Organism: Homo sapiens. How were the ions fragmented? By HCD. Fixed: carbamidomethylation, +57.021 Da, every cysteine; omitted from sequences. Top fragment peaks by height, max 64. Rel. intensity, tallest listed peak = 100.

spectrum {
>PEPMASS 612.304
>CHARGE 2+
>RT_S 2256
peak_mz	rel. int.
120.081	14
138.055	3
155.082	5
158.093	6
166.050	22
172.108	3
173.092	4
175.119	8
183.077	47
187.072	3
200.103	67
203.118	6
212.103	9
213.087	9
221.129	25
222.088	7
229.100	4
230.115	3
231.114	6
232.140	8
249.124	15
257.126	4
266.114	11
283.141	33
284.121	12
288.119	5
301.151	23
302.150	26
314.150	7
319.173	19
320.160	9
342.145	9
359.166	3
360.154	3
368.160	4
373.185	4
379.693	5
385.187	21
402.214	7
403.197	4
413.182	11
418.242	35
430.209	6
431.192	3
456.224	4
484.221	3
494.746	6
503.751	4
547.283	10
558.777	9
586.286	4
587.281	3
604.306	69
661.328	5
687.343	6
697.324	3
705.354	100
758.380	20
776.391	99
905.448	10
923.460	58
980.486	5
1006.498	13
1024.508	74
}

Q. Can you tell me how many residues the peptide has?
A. Residues: 12.

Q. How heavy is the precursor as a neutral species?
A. From (m/z − 1.00728) × 2 we get 1222.593 Da.

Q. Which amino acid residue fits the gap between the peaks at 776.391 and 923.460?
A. Difference 147.069, in line with phenylalanine (F) (residue mass 147.068).

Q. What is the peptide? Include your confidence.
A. AQTFATGEVSGR
Confidence in the match: 99%

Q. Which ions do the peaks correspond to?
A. imm F 120.081, internal AT-H2O 155.082, y1-NH3 158.093, a2 172.108, internal AT 173.092, y1 175.119, b2-NH3 183.077, internal GE 187.072, b2 200.103, internal QT-H2O 212.103, internal TF-CO 221.129, internal QT 230.115, internal TF-H2O 231.114, y2 232.140, internal TF 249.124, b3-H2O 283.141, b3-NH3 284.121, internal TGE 288.119, b3 301.151, y3-NH3 302.150, y3 319.173, internal TFA 320.160, y8-H2O++ 379.693, y4 418.242, b4-H2O 430.209, b4-NH3 431.192, y10-H2O++ 503.751, y5 547.283, y6-NH3 587.281, y6 604.306, y7-H2O 687.343, y7 705.354, y8-H2O 758.380, y8 776.391, y9 923.460, y10-H2O 1006.498, y10 1024.508

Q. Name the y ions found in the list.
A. y1, y2, y3, y4, y5, y6, y7, y8, y9 and y10.

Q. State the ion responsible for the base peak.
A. It is y7 at m/z 705.354: the last 7 residues (TGEVSGR), charge 1+.

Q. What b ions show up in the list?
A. b2 and b3.